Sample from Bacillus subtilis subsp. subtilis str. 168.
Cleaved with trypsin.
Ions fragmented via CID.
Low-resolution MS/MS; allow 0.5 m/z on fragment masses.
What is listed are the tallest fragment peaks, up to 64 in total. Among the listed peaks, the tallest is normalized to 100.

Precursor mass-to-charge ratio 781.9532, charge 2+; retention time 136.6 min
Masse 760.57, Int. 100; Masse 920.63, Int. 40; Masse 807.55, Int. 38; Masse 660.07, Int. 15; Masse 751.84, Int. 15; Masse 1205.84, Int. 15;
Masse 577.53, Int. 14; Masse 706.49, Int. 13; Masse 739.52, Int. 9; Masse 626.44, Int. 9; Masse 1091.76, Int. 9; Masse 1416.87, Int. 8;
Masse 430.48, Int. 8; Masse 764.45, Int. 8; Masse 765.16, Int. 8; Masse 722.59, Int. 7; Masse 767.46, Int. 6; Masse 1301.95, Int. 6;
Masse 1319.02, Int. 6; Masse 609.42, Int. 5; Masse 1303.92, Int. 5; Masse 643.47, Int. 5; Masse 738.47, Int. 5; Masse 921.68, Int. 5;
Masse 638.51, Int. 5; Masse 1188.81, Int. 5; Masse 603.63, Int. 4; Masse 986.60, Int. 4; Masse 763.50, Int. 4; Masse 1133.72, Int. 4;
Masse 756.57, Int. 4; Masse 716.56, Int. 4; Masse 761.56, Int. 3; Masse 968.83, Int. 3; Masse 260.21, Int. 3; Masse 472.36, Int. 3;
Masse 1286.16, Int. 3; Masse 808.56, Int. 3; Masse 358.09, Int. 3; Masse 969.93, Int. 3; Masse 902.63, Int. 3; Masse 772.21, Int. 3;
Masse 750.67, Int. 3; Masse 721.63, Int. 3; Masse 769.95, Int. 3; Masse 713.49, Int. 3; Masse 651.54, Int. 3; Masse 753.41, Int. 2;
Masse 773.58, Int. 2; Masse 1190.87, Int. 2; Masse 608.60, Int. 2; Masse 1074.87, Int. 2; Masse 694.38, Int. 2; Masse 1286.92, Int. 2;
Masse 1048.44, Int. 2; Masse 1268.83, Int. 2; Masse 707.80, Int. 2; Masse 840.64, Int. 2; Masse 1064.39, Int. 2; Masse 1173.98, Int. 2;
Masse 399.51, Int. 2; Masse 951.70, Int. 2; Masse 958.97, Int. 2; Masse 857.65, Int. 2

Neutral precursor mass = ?
Applying (m/z − 1.00728) × 2 yields 1561.892 Da.

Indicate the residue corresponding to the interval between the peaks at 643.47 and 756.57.
The separation is 113.10, consistent with leucine or isoleucine (L/I) at residue mass 113.08.

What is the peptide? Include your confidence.
MLLNK[Carbamyl]LTEFGIIK, probability 0.90

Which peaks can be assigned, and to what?
260.21 -> y2; 430.48 -> y4; 472.36 -> b4; 577.53 -> y5; 603.63 -> y10++; 626.44 -> b5-NH3; 643.47 -> b5; 660.07 -> y11++; 706.49 -> y6; 716.56 -> y12++; 738.47 -> b6-H2O; 739.52 -> b6-NH3; 756.57 -> b6; 807.55 -> y7; 808.56 -> y7 13C; 840.64 -> b7-NH3; 857.65 -> b7; 902.63 -> y8-H2O; 920.63 -> y8; 921.68 -> y8 13C; 986.60 -> b8; 1091.76 -> y9; 1133.72 -> b9; 1188.81 -> y10-NH3; 1190.87 -> b10; 1205.84 -> y10; 1301.95 -> y11-NH3; 1303.92 -> b11; 1319.02 -> y11; 1416.87 -> b12